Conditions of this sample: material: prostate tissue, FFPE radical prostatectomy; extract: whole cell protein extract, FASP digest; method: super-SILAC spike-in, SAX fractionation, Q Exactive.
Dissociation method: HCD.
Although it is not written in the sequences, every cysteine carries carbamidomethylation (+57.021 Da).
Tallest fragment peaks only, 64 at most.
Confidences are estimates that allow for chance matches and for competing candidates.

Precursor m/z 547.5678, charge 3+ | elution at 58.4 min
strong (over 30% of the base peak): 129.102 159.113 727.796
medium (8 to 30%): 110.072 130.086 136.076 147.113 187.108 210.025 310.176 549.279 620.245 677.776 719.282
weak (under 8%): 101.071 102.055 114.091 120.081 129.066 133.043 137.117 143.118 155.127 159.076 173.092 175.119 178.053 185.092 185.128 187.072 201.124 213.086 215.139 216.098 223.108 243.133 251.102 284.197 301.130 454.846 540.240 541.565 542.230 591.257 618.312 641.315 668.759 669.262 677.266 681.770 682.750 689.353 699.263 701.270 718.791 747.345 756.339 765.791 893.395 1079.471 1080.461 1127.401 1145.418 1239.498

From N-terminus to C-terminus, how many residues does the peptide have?
14 residues long.

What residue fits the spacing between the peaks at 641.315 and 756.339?
Peak-to-peak difference 115.024; matches aspartate (D), residue mass 115.027.

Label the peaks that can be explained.
y1 +K = 147.113; y2 +Y = 310.176; y5 +TTE = 641.315; y6 +D = 756.339; y7 +H = 893.395; y9 +GE = 1079.471; y9^2+ = 540.240; y10 +C = 1239.498; y10^2+ = 620.245; y11^2+ +N = 677.266; y12^2+ +T = 727.796; b2 +SV = 187.108; y1-H2O = 129.102; y1-NH3 = 130.086; y11-NH3^2+ = 668.759; y12-H2O^2+ = 718.791; y12-NH3^2+ = 719.282; a2 = 159.113; parent-H2O^3+ = 541.565; internal-GE-CO = 159.076; internal-GE = 187.072; internal-VT = 201.124; internal-TN = 216.098; E immonium = 102.055; H immonium = 110.072; C(cam) immonium = 133.043; Y immonium = 136.076; y11-NH3^2+ isotope = 669.262

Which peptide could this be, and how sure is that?
SVTNCGEHDTTEYK
Certainty: secure
Could also be: none found

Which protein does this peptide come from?
Tyrosine-protein phosphatase non-receptor type 6 (PTPN6, P29350), residues 378 to 391.

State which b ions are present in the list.
b2.

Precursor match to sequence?
Calc. m/z 547.5667, error +1.9 ppm.

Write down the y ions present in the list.
y1, y2, y5, y6, y7, y9, y10, y11 and y12.